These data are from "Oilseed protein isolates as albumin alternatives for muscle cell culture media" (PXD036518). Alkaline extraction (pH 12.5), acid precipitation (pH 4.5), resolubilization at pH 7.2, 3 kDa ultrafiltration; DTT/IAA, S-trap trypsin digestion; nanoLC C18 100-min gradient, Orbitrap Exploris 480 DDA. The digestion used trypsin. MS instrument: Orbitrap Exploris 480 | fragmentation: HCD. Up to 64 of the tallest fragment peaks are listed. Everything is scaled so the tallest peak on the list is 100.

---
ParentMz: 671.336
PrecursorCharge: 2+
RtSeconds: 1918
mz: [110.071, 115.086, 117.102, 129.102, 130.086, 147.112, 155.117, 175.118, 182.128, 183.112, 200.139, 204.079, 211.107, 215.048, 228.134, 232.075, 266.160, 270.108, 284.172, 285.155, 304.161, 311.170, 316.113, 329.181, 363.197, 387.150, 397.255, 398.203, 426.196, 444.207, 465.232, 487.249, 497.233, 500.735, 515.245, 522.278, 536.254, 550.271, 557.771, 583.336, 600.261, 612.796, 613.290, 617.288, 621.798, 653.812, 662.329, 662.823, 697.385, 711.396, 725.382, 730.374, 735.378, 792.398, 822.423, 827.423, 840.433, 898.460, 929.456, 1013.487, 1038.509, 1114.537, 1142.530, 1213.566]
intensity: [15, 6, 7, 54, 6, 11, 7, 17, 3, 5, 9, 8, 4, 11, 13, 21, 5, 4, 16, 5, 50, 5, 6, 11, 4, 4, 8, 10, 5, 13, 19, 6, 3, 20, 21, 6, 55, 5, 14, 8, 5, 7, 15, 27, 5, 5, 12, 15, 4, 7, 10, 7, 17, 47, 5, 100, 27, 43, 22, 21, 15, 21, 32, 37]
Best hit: KAEDAPLPTDER
Conf.: very high, 99%
Matched intensity: 49%; Backbone bonds with an ion: 9 of 11; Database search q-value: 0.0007; Observed mass: 1340.657 Da; Residues the ladder does not order: P8-D10
Explained peaks:
y_1: 175.12
b_2-H2O: 182.13
b_2-NH3: 183.11
b_2: 200.14
y_2: 304.16
b_3-H2O: 311.17
AED internal: 316.11
b_3: 329.18
b_7 2+: 363.20
AEDA internal: 387.15
b_4-H2O: 426.20
b_4: 444.21
a_5: 487.25
b_5-H2O: 497.23
b_5: 515.25
y_5-NH3: 600.26
y_5: 617.29
precursor-H2O 2+: 662.33
precursor-NH3 2+: 662.82
a_7: 697.39
b_7: 725.38
y_6: 730.37
y_7: 827.42
y_8: 898.46
y_9: 1013.49
b_10: 1038.51
y_10: 1142.53
y_11: 1213.57